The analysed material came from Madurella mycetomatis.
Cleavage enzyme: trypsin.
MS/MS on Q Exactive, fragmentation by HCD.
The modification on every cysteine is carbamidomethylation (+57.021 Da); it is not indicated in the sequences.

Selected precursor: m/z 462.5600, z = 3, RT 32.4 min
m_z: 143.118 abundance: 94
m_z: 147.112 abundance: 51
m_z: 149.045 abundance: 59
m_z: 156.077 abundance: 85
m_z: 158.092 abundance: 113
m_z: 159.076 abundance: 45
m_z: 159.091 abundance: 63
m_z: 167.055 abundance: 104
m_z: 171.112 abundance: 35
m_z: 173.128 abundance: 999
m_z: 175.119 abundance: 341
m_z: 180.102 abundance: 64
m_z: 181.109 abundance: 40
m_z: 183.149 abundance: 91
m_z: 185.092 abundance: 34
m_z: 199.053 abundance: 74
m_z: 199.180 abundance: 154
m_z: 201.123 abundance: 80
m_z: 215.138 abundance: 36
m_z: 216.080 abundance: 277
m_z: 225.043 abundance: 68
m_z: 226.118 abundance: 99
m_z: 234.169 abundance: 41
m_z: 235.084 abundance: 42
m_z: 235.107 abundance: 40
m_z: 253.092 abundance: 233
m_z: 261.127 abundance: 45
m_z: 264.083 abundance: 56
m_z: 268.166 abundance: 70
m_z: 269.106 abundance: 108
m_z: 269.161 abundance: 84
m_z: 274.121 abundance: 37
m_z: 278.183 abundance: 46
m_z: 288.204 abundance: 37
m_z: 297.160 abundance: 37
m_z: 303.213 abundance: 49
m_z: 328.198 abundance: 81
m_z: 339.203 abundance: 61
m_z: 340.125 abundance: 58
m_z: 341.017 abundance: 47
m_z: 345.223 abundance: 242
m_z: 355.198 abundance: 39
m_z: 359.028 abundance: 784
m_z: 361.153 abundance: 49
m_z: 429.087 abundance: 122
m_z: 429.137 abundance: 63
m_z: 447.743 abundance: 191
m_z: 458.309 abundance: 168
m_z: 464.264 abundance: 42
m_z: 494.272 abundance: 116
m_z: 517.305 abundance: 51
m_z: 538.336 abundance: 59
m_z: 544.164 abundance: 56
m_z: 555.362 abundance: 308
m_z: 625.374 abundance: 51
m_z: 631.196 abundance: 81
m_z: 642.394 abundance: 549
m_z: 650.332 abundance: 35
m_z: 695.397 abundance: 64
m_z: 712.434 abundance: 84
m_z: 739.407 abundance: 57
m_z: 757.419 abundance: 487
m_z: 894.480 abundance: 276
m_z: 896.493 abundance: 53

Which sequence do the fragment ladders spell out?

With m/z 462.5600 and charge 3+, the precursor has a neutral mass of 1384.658 Da.

From a start of water plus a proton (19.018), the y ions read from the C-terminal end:
y1 175.119: +156.101 = R
y2 288.204: +113.085 = L/I
y3 345.223: +57.019 = G
y4 458.309: +113.086 = L/I
y5 555.362: +97.053 = P
y6 642.394: +87.032 = S
y7 757.419: +115.025 = D
y8 894.480: +137.061 = H
Remainder from the last y ion to MH+: 491.19 = a stretch of undetermined residues

b series, read from the N-terminus, beginning at a proton (1.007):
b2 201.123: +200.116 = a gap that may be L/I + S, or T + V (this step gives no order)
b3 361.153: +160.030 = C(+57.02)

Between the cleavages of b 361.153 and y 894.480, by the precursor mass: 131.04 = M

From these steps alone: (200.116 Da)CMHDSPLGLR. I and L are not distinguished.

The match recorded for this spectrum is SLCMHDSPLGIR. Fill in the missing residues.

SL weighs 200.116, for the gap of 200.116.
Whole peptide: calculated 1384.659 Da, measured 1384.658.

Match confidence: secure
Annotation:
143.12  internal-LG-CO
158.09  y1-NH3
171.11  internal-LG
173.13  a2
175.12  y1
185.09  internal-SP
201.12  b2
253.09  internal-HD
268.17  internal-PLG
269.11  internal-MH
274.12  internal-LC
278.18  y5++
288.20  y2
328.20  y3-NH3
340.13  internal-HDS
345.22  y3
355.20  internal-SPLG
361.15  b3
429.14  internal-CMH
447.74  y8++
458.31  y4
538.34  y5-NH3
544.16  internal-CMHD
555.36  y5
642.39  y6
739.41  y7-H2O
757.42  y7
894.48  y8